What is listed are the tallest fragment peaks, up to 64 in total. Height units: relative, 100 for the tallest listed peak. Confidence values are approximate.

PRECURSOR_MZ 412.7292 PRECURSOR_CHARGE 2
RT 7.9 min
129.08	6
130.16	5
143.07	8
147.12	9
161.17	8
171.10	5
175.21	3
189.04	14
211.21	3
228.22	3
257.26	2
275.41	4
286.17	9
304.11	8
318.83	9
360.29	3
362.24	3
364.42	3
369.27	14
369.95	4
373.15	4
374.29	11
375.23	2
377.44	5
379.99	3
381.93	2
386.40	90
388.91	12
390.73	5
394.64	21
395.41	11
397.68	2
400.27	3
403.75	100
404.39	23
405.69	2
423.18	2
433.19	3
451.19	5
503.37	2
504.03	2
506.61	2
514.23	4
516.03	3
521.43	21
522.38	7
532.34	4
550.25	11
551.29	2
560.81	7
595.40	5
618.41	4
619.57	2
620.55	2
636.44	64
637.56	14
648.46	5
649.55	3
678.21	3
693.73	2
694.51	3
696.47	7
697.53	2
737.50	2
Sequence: STDFVKK
Estimated confidence: 99%
Matched intensity: 55%
Cleavages seen: 6 of 6
Source protein: Uncharacterized protein (A0A8W8KNR0)
Organism: Magallana gigas
Order not shown by the fragments: none
Peak assignments: 147.12 is y1, 374.29 is y3, 521.43 is y4, 636.44 is y5, 318.83 is y5^2, 737.50 is y6, 369.27 is y6^2, 189.04 is b2, 304.11 is b3, 451.19 is b4, 550.25 is b5, 129.08 is y1-18, 257.26 is y2-18, 618.41 is y5-18, 171.10 is b2-18, 286.17 is b3-18, 433.19 is b4-18, 532.34 is b5-18, 161.17 is a2, 403.75 is p-18^2, 375.23 is y3+i, 522.38 is y4+i, 551.29 is b5+i, 619.57 is y5-18+i, 637.56 is y5+i

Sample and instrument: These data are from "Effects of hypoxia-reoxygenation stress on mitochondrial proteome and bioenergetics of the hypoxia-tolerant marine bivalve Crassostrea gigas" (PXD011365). Sample origin: Magallana gigas. The sample: material: gill mitochondria. Digested with trypsin. Fragmentation type: CID. Expect fragment mass errors of up to 0.5 m/z.